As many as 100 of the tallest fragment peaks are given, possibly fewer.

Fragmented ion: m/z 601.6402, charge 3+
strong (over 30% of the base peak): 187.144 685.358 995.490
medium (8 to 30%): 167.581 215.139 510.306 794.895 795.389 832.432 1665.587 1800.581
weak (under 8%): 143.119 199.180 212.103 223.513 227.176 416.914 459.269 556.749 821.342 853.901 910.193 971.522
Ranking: unknown

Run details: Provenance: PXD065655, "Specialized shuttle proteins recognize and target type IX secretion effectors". Sampled organism(s): Flavobacterium johnsoniae. Protein cleavage by trypsin. The peptides were measured on Q Exactive Plus. Fragments with a clear isotope pattern were recalculated as singly charged ions.